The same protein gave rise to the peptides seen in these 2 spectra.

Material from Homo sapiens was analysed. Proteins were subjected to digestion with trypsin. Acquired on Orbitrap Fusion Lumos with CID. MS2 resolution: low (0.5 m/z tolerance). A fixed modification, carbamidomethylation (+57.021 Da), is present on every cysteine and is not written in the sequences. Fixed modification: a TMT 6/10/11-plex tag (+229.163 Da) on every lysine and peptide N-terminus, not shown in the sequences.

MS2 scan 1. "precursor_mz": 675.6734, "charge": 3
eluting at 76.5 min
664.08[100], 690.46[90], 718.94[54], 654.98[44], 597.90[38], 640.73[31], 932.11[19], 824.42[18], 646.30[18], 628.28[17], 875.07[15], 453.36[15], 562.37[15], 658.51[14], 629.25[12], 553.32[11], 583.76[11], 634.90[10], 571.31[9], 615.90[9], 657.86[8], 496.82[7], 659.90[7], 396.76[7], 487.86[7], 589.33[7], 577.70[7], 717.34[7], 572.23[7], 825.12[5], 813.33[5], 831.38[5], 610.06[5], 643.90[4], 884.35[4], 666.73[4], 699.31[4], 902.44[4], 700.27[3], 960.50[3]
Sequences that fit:
1. HTGPGILSMANAGPNTNGS, probability 0.99
Peak labels:
664.08[100] = ?, 690.46[90] = b12^2+, 718.94[54] = b13^2+, 654.98[44] = b11^2+, 597.90[38] = b10^2+, 640.73[31] = ?, 932.11[19] = b17^2+, 824.42[18] = b15^2+, 646.30[18] = y7, 628.28[17] = y7-H2O, 875.07[15] = b16^2+, 453.36[15] = b7^2+, 562.37[15] = b9^2+, 658.51[14] = ?, 629.25[12] = ?, 553.32[11] = b9-H2O^2+, 583.76[11] = ?, 634.90[10] = ?, 571.31[9] = y6-H2O, 615.90[9] = ?, 657.86[8] = ?, 496.82[7] = b8^2+, 659.90[7] = ?, 396.76[7] = b6^2+, 487.86[7] = ?, 589.33[7] = y6, 577.70[7] = ?, 717.34[7] = y8, 572.23[7] = ?, 825.12[5] = ?, 813.33[5] = y9-H2O, 831.38[5] = y9, 610.06[5] = ?, 643.90[4] = ?, 884.35[4] = y10-H2O, 666.73[4] = ?, 699.31[4] = y8-H2O, 902.44[4] = y10, 700.27[3] = ?, 960.50[3] = b18^2+

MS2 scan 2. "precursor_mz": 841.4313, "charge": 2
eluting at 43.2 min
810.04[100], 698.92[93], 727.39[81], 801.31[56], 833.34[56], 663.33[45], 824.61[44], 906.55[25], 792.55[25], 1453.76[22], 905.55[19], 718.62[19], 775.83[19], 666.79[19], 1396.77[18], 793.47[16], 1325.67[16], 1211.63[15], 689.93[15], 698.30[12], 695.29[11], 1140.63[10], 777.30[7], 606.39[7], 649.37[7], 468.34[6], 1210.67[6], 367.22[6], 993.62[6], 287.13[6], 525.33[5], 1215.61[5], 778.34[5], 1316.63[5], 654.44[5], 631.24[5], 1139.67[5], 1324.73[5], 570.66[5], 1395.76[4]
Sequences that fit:
1. HTGPGILSM[Oxidation]ANAGPN, probability 0.99
Peak labels:
810.04[100] = ?, 698.92[93] = ?, 727.39[81] = ?, 801.31[56] = ?, 833.34[56] = parent-NH3^2+, 663.33[45] = b11^2+, 824.61[44] = ?, 906.55[25] = ?, 792.55[25] = b6, 1453.76[22] = ?, 905.55[19] = b7, 718.62[19] = ?, 775.83[19] = b14^2+, 666.79[19] = ?, 1396.77[18] = ?, 793.47[16] = b6 isotope, 1325.67[16] = ?, 1211.63[15] = ?, 689.93[15] = ?, 698.30[12] = b12^2+, 695.29[11] = ?, 1140.63[10] = y12-NH3, 777.30[7] = y8, 606.39[7] = ?, 649.37[7] = ?, 468.34[6] = b2, 1210.67[6] = b10, 367.22[6] = b1, 993.62[6] = ?, 287.13[6] = y3, 525.33[5] = ?, 1215.61[5] = ?, 778.34[5] = ?, 1316.63[5] = ?, 654.44[5] = ?, 631.24[5] = ?, 1139.67[5] = ?, 1324.73[5] = b11, 570.66[5] = ?, 1395.76[4] = b12

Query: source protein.
Peptidyl-prolyl cis-trans isomerase A (PPIA, P62937).

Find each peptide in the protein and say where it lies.
HTGPGILSMANAGPN (92-106), HTGPGILSMANAGPNTNGS (92-110).

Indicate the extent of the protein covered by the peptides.
19/165 residues (12%).